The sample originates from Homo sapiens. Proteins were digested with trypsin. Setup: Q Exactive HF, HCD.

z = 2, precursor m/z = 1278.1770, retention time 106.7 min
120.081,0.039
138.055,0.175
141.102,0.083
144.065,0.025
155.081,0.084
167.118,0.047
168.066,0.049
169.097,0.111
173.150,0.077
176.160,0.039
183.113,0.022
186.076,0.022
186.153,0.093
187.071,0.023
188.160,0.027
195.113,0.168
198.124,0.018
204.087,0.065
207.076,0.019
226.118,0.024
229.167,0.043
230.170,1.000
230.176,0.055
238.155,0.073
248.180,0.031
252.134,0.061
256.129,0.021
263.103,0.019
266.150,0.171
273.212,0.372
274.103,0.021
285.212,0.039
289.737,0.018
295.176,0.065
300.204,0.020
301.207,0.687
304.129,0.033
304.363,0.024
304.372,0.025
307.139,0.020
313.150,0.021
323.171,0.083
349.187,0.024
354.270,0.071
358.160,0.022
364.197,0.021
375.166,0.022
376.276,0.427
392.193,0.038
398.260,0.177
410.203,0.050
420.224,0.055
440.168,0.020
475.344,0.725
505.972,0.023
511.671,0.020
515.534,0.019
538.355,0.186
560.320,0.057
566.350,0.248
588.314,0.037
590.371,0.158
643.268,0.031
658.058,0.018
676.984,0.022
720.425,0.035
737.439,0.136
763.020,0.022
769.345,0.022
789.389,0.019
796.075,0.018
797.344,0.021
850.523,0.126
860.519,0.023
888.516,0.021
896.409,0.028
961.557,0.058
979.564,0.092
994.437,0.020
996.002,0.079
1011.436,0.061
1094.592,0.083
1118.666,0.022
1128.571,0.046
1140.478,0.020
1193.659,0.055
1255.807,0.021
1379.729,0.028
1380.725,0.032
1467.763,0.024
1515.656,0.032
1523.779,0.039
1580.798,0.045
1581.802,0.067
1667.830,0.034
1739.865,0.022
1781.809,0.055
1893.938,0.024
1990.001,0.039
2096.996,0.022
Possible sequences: {"(tmt)-APPAPGPASGGSGEVDELFDVK(tmt)": "almost certain"}
Mods: a TMT 6/10/11-plex tag on the N-terminus and a TMT 6/10/11-plex tag on K22
Theoretical neutral mass: 2554.3321 Da
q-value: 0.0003
Protein's organism: Homo sapiens
Order not shown by the fragments: P3-A4, P5-G6, P7-A8, G11-S12, G13-E14
Peak labels:
Imm-F	120.081
int PA-CO	141.102
int PG	155.081
int PP-CO	167.118
int PA	169.097
int GE	187.071
int PP	195.113
int APG	226.118
tag ion	230.170
int PGP	252.134
int PAS	256.129
int FD	263.103
int PPA	266.150
a1	273.212
int SGE	274.103
b1	301.207
int GPAS	313.150
int PAPG	323.171
int DEL	358.160
y1	376.276
b2	398.260
int PGPAS	410.203
int PPAPG	420.224
y2	475.344
a4	538.355
b4	566.350
y3	590.371
b6	720.425
y4	737.439
y5	850.523
a8	860.519
b8	888.516
y6-H2O	961.557
y6	979.564
y7	1094.592
y8	1193.659
y10	1379.729
y10 13C	1380.725
y12	1523.779
y13	1580.798
y13 13C	1581.802
y14	1667.830
y18	1990.001